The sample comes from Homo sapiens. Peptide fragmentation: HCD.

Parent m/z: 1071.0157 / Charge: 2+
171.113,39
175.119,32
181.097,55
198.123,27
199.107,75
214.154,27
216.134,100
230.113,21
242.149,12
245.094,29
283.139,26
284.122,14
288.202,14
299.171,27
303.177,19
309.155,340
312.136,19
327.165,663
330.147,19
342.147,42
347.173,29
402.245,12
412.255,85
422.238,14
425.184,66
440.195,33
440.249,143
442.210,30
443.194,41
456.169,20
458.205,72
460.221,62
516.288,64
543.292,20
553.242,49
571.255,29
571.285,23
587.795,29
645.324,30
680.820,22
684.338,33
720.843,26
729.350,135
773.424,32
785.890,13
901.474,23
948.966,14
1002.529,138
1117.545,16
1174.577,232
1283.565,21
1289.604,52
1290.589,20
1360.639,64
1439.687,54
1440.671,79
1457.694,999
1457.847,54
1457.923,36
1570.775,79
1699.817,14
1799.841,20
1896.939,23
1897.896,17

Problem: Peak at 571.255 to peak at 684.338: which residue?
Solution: A residue mass of 113.084, that of leucine or isoleucine (L/I), matches the observed gap of 113.083.

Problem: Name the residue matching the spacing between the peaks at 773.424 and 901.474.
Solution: It works out to 128.050, which fits glutamine (Q) (residue mass 128.059).

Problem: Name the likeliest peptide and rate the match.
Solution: (ac)-AMPTQIPADGDTQKENNIR (confident)

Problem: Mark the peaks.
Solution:
171.113	internal PT-CO
175.119	y1
181.097	internal PT-H2O
199.107	internal PT
214.154	internal QI-CO
230.113	internal TQ
242.149	internal QI
245.094	b2
284.122	internal PAD
288.202	y2
309.155	internal PTQ-H2O
312.136	internal MPT-H2O
327.165	internal PTQ
330.147	internal MPT
342.147	b3
402.245	y3
425.184	b4-H2O
440.249	internal PTQI
443.194	b4
456.169	internal PADGD
458.205	internal MPTQ
516.288	y4
553.242	b5-H2O
571.255	b5
587.795	y10^2
645.324	y5
680.820	y12^2
684.338	b6
720.843	y13-NH3^2
729.350	y13^2
773.424	y6
785.890	y14^2
901.474	y7
948.966	y17^2
1002.529	y8
1117.545	y9
1174.577	y10
1289.604	y11
1360.639	y12
1439.687	y13-H2O
1440.671	y13-NH3
1457.694	y13
1570.775	y14
1896.939	y17

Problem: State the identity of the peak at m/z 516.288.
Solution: The peak at m/z 516.288 comes from y4, that is, the last 4 residues (NNIR), charge 1+.

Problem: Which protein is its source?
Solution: Septin-14 (SEPTIN14, Q6ZU15), residues 7 to 25.